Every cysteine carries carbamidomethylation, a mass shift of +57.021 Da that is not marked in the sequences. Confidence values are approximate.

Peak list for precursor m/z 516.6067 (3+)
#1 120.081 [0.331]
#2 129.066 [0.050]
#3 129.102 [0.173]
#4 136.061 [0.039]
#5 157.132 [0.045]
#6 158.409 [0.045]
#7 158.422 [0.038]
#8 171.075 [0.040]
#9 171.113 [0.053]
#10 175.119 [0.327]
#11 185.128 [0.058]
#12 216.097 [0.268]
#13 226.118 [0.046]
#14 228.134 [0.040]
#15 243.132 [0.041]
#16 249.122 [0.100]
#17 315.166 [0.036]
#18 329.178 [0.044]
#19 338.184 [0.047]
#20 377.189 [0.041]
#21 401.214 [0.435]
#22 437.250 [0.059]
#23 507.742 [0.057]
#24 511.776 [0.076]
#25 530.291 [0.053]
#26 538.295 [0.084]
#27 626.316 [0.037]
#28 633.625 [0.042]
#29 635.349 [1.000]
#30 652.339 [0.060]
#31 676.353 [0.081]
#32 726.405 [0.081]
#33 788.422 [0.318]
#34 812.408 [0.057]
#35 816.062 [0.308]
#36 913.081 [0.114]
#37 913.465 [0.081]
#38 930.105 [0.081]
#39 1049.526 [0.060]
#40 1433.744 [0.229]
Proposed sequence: LADKAPESTPTVYR, probability 0.99
Formula: C68H110N18O23; Calculated monoisotopic mass: 1546.7991 Da; Explained intensity: 36%; Protein's organism: Escherichia coli; Measured neutral mass: 1546.798 Da
Ions assigned:
#1 120.081 [0.331] "none"
#2 129.066 [0.050] "none"
#3 129.102 [0.173] "none"
#4 136.061 [0.039] "none"
#5 157.132 [0.045] "a(2)+"
#6 158.409 [0.045] "none"
#7 158.422 [0.038] "none"
#8 171.075 [0.040] "none"
#9 171.113 [0.053] "none"
#10 175.119 [0.327] "y(1)+"
#11 185.128 [0.058] "b(2)+"
#12 216.097 [0.268] "none"
#13 226.118 [0.046] "none"
#14 228.134 [0.040] "none"
#15 243.132 [0.041] "none"
#16 249.122 [0.100] "none"
#17 315.166 [0.036] "ADK internal"
#18 329.178 [0.044] "none"
#19 338.184 [0.047] "y(2)+"
#20 377.189 [0.041] "none"
#21 401.214 [0.435] "none"
#22 437.250 [0.059] "y(3)+"
#23 507.742 [0.057] "none"
#24 511.776 [0.076] "none"
#25 530.291 [0.053] "none"
#26 538.295 [0.084] "y(4)+"
#27 626.316 [0.037] "none"
#28 633.625 [0.042] "none"
#29 635.349 [1.000] "y(5)+"
#30 652.339 [0.060] "none"
#31 676.353 [0.081] "none"
#32 726.405 [0.081] "none"
#33 788.422 [0.318] "none"
#34 812.408 [0.057] "b(8)+"
#35 816.062 [0.308] "none"
#36 913.081 [0.114] "none"
#37 913.465 [0.081] "b(9)+"
#38 930.105 [0.081] "none"
#39 1049.526 [0.060] "y(9)+"
#40 1433.744 [0.229] "none"

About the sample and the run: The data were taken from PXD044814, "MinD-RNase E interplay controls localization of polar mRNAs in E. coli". The origin of the sample is Escherichia coli. Experimental condition: strain: chi1488 (minicell-producing); material: minicells (cell poles); extract: anti-GFP pull-down of MS2-GFP-bound RNA, on-bead tryptic digest. Proteolysis: trypsin. Instrument: Q Exactive Plus. Fragment m/z values are singly charged equivalents where a charge could be assigned, and as recorded otherwise.